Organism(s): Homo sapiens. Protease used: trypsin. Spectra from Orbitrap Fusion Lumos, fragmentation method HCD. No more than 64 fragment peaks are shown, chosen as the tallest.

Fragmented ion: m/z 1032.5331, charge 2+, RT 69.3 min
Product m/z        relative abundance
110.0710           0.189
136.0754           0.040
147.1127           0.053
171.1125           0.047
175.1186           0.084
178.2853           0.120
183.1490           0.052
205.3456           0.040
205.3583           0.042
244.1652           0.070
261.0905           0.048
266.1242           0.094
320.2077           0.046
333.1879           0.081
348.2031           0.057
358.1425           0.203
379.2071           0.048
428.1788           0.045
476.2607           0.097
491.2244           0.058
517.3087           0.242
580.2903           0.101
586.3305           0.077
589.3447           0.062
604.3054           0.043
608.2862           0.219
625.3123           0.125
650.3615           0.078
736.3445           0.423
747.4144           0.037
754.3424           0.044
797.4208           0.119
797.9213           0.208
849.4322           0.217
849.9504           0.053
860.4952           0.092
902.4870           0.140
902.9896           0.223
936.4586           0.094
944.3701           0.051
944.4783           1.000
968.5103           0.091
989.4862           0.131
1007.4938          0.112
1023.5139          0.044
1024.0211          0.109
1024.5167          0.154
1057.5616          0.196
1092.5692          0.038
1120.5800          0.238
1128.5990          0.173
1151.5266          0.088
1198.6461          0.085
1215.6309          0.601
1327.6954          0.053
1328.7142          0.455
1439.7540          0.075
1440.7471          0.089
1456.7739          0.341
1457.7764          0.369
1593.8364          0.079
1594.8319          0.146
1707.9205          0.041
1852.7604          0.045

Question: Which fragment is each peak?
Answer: 175.1186: y1 +R, 333.1879: y3 +SA, 517.3087: y5 +AI, 944.4783: y9, 1057.5616: y10 +I, 1128.5990: y11 +A, 1215.6309: y12 +S, 1328.7142: y13 +I, 1456.7739: y14 +Q, 1593.8364: y15 +H, 797.4208: y15^2, 902.4870: y17^2 +PL, 261.0905: b2 +(ac)-SM, 358.1425: b3 +P, 608.2862: b5 +LH, 736.3445: b6 +Q, 849.4322: b7 +I, 936.4586: b8 +S, 1007.4938: b9 +A, 1120.5800: b10 +I, 1439.7540: y14-NH3, 989.4862: b9-H2O, 580.2903: a5, 1024.0211: precursor-NH3^2, 266.1242: HQ internal, 348.2031: PLH internal, 379.2071: LHQ internal, 428.1788: PSQD internal, 476.2607: PLHQ internal, 589.3447: PLHQI internal, 110.0710: imm H, 797.9213: y15^2 isotope, 902.9896: y17^2 isotope, 1024.5167: precursor-NH3^2 isotope, 1440.7471: y14-NH3 isotope, 1457.7764: y14 isotope, 1594.8319: y15 isotope

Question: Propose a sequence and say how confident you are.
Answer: (ac)-SMPLHQISAIPSQDAISAR (0.99)